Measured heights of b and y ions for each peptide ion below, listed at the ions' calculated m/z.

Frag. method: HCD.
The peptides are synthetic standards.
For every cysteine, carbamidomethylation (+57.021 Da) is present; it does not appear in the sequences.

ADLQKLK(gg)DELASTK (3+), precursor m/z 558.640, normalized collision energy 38
moz=147.1128, y=0.76, ion=y1
moz=187.0713, y=0.66, ion=b2
moz=248.1605, y=0.76, ion=y2
moz=300.1554, y=0.23, ion=b3
moz=335.1925, y=1.00, ion=y3
moz=406.2296, y=0.84, ion=y4
moz=428.2140, y=0.08, ion=b4
moz=503.2642, y=0.10, ion=y8++
moz=519.3137, y=0.53, ion=y5
moz=556.3090, y=0.03, ion=b5
moz=559.8062, y=0.13, ion=y9++
moz=623.8537, y=0.81, ion=y10++
moz=648.3563, y=0.46, ion=y6
moz=669.3930, y=0.14, ion=b6
moz=670.3644, y=0.16, ion=b11++
moz=687.8830, y=0.14, ion=y11++
moz=744.4250, y=0.17, ion=y12++
moz=763.3832, y=0.86, ion=y7
moz=801.9385, y=0.13, ion=y13++
moz=1005.5211, y=0.44, ion=y8
moz=1118.6052, y=0.41, ion=y9
moz=1246.7002, y=0.20, ion=y10

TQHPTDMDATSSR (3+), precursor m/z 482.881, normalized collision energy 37
moz=175.1190, y=0.42, ion=y1
moz=262.1510, y=0.19, ion=y2
moz=340.6536, y=0.11, ion=b6++
moz=349.1830, y=0.76, ion=y3
moz=367.1725, y=0.66, ion=b3
moz=450.2307, y=1.00, ion=y4
moz=521.2678, y=0.71, ion=y5
moz=636.2947, y=0.56, ion=y6
moz=680.2998, y=0.36, ion=b6
moz=882.3622, y=0.08, ion=y8
moz=926.3672, y=0.10, ion=b8

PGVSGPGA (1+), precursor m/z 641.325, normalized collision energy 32
moz=155.0815, y=0.41, ion=b2
moz=244.1292, y=1.00, ion=y3
moz=254.1499, y=0.18, ion=b3
moz=301.1506, y=0.39, ion=y4
moz=341.1819, y=0.30, ion=b4
moz=388.1827, y=0.41, ion=y5
moz=398.2034, y=0.44, ion=b5
moz=487.2511, y=0.09, ion=y6
moz=544.2725, y=0.07, ion=y7

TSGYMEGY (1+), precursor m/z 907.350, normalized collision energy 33
moz=182.0812, y=0.58, ion=y1
moz=189.0870, y=0.47, ion=b2
moz=239.1026, y=0.42, ion=y2
moz=246.1084, y=1.00, ion=b3
moz=368.1452, y=0.22, ion=y3
moz=409.1718, y=0.99, ion=b4
moz=499.1857, y=0.31, ion=y4
moz=540.2123, y=0.39, ion=b5
moz=662.2490, y=0.09, ion=y5
moz=669.2549, y=0.14, ion=b6

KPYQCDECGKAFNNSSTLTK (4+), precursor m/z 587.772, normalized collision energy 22
moz=147.1128, y=0.06, ion=y1
moz=226.1550, y=0.19, ion=b2
moz=231.6497, y=0.06, ion=y4++
moz=248.1605, y=0.11, ion=y2
moz=275.1658, y=0.06, ion=y5++
moz=318.6818, y=0.09, ion=y6++
moz=361.2445, y=0.11, ion=y3
moz=389.2183, y=0.09, ion=b3
moz=396.6709, y=0.17, ion=b6++
moz=461.1922, y=0.40, ion=b7++
moz=462.2922, y=0.43, ion=y4
moz=476.5698, y=0.11, ion=y13+++
moz=517.2769, y=0.15, ion=b4
moz=519.5840, y=0.06, ion=y14+++
moz=533.5624, y=0.06, ion=b13+++
moz=541.2075, y=0.15, ion=b8++
moz=549.3243, y=1.00, ion=y5
moz=571.5767, y=0.28, ion=b14+++
moz=600.5874, y=0.30, ion=b15+++
moz=611.2698, y=0.06, ion=y16+++
moz=634.3357, y=0.32, ion=y12++
moz=636.3563, y=0.51, ion=y6
moz=669.2843, y=0.06, ion=b11++
moz=677.3076, y=0.08, ion=b5
moz=708.3105, y=0.06, ion=y18+++
moz=714.3510, y=0.79, ion=y13++
moz=740.6614, y=0.04, ion=y19+++
moz=742.8185, y=0.21, ion=b12++
moz=750.3992, y=0.17, ion=y7
moz=778.8723, y=0.19, ion=y14++
moz=792.3345, y=0.26, ion=b6
moz=799.8400, y=0.55, ion=b13++
moz=836.3858, y=0.15, ion=y15++
moz=856.8614, y=0.45, ion=b14++
moz=900.3774, y=0.09, ion=b15++
moz=921.3771, y=0.09, ion=b7

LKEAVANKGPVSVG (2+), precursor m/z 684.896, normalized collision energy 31
moz=175.1077, y=0.17, ion=y2
moz=242.1863, y=1.00, ion=b2
moz=262.1397, y=0.21, ion=y3
moz=371.2289, y=0.54, ion=b3
moz=442.2660, y=0.38, ion=b4
moz=458.2609, y=0.12, ion=y5
moz=504.7955, y=0.04, ion=b10++
moz=515.2824, y=0.21, ion=y6
moz=541.3344, y=0.58, ion=b5
moz=554.3297, y=0.46, ion=b11++
moz=564.3064, y=0.12, ion=y12++
moz=597.8457, y=0.50, ion=b12++
moz=612.3715, y=0.29, ion=b6
moz=628.3539, y=0.58, ion=y13++
moz=643.3774, y=0.21, ion=y7
moz=647.3799, y=0.42, ion=b13++
moz=726.4145, y=0.12, ion=b7
moz=757.4203, y=0.33, ion=y8
moz=828.4574, y=0.96, ion=y9
moz=854.5094, y=0.12, ion=b8
moz=911.5309, y=0.08, ion=b9
moz=927.5258, y=0.50, ion=y10
moz=998.5629, y=0.54, ion=y11
moz=1107.6521, y=0.25, ion=b11
moz=1127.6055, y=0.96, ion=y12
moz=1194.6841, y=0.08, ion=b12

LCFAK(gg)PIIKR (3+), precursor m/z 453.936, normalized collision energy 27
moz=175.1190, y=0.07, ion=y1
moz=274.1220, y=0.25, ion=b2
moz=303.2139, y=0.04, ion=y2
moz=313.7210, y=0.04, ion=y5++
moz=416.2980, y=0.05, ion=y3
moz=434.7900, y=0.21, ion=y6++
moz=470.3085, y=0.26, ion=y7++
moz=529.3820, y=0.02, ion=y4
moz=543.8428, y=1.00, ion=y8++
moz=623.8581, y=0.53, ion=y9++
moz=626.4348, y=0.80, ion=y5
moz=734.3654, y=0.01, ion=b5
moz=868.5727, y=0.09, ion=y6
moz=939.6098, y=0.08, ion=y7

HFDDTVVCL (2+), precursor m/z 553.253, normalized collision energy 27
moz=132.1019, y=0.15, ion=y1
moz=285.1346, y=0.05, ion=b2
moz=292.1326, y=0.93, ion=y2
moz=358.1559, y=0.04, ion=b6++
moz=391.2010, y=0.12, ion=y3
moz=400.1616, y=0.03, ion=b3
moz=407.6901, y=0.07, ion=b7++
moz=515.1885, y=0.04, ion=b4
moz=616.2361, y=0.13, ion=b5
moz=715.3046, y=0.70, ion=b6
moz=814.3730, y=1.00, ion=b7
moz=974.4036, y=0.12, ion=b8